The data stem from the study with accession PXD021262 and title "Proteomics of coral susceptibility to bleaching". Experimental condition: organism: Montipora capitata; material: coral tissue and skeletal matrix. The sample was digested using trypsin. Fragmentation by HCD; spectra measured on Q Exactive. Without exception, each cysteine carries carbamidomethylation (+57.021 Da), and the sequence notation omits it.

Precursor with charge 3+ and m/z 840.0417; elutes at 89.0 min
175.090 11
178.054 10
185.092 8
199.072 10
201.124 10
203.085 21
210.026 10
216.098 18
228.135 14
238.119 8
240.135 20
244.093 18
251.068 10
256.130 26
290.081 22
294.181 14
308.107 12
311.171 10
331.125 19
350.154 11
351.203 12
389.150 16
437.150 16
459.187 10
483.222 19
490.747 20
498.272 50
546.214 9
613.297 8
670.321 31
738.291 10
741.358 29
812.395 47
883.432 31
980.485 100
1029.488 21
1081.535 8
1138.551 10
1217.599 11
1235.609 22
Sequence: MAFCEVSQDQSPGTPAAAGDFGFK - 99%
Modifications: only the fixed ones | Calculated monoisotopic mass: 2517.0941 Da | Precursor mass error: +3.7 ppm | Measured neutral mass: 2517.103 Da | Order taken from the database: M1-A2, C4-V6, S7-S11, F23-K24
Annotated peaks: 294.181 [y2]; 351.203 [y3]; 498.272 [y4]; 613.297 [y5]; 670.321 [y6]; 741.358 [y7]; 812.395 [y8]; 883.432 [y9]; 980.485 [y10]; 490.747 [y10^2]; 1081.535 [y11]; 1138.551 [y12]; 1235.609 [y13]; 203.085 [b2]; 350.154 [b3]; 738.291 [b6]; 1217.599 [y13-H2O]; 175.090 [a2]; 185.092 [SP internal]; 216.098 [SQ internal]; 238.119 [PGT-H2O internal]; 240.135 [PAA internal]; 244.093 [QD internal]; 256.130 [PGT internal]; 290.081 [CE internal]; 308.107 [FC internal]; 311.171 [PAAA internal]; 331.125 [SQD internal]; 389.150 [CEV internal]; 437.150 [FCE internal]; 459.187 [SQDQ internal]; 483.222 [PAAAGD internal]